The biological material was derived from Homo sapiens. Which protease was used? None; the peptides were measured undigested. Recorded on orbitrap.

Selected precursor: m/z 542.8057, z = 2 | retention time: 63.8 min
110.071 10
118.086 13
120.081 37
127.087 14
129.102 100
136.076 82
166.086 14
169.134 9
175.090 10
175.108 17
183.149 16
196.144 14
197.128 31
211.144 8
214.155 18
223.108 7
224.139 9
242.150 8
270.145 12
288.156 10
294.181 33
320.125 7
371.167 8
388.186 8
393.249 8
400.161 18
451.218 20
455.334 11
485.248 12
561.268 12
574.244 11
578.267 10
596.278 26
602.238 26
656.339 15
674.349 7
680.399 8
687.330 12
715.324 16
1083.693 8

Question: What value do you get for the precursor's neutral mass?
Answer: 1083.597 Da [(m/z − 1.00728) × 2].

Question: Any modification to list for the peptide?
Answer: No, none.

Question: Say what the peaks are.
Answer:
- 166.086: y1 +F
- 294.181: y2 +K
- 393.249: y3 +V
- 680.399: y6 +SSL
- 242.150: b2 +QL
- 224.139: b2-H2O
- 388.186: b3-NH3
- 561.268: b5-H2O
- 674.349: b6-H2O
- 214.155: a2
- 270.145: int(SSL-H2O)
- 288.156: int(SSL)
- 451.218: int(LYSS)
- 120.081: Imm-F
- 136.076: Imm-Y

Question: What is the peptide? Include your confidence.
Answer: QLYSSLVKF (confidence 99%)

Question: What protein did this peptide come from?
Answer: Myomegalin (PDE4DIP, Q5VU43), residues 882 to 890.

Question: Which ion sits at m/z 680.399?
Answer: The peak at m/z 680.399 is y6: the last 6 residues (SSLVKF), charge 1+.